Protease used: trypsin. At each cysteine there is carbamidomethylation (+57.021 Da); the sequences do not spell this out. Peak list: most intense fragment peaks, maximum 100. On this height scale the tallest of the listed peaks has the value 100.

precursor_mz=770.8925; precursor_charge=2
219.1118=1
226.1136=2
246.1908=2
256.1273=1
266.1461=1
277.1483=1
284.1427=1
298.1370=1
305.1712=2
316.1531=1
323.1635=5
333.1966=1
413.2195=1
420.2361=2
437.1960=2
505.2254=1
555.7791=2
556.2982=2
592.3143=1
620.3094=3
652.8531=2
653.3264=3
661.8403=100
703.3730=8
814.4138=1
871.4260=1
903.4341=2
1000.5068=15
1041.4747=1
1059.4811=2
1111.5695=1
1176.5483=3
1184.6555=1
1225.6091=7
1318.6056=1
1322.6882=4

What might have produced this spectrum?
FAPPQPAEPWSSVK, probability 99%

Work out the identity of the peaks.
y(12)^2 at 661.8403, y(9) at 1000.5068, y(6) at 703.3730, y(11) at 1225.6091, y(12) at 1322.6882, y(12)-NH3^2 at 653.3264, b(6)-H2O at 620.3094, PQ internal at 226.1136, y(2) at 246.1908, y(4) at 420.2361, y(12)-H2O^2 at 652.8531, y(10)-H2O^2 at 555.7791, y(8) at 903.4341, b(3) at 316.1531, b(2) at 219.1118, PW internal at 284.1427, PAE internal at 298.1370, y(7)-H2O at 814.4138, y(10)-NH3 at 1111.5695, APP internal at 266.1461, b(4) at 413.2195

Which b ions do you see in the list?
b2, b3 and b4.

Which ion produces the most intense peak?
What appears at m/z 661.8403 is y(12)^2, namely the last 12 residues (PPQPAEPWSSVK), charge 2+.

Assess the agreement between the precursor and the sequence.
Theory gives m/z 770.8934; the error is then -1.1 ppm.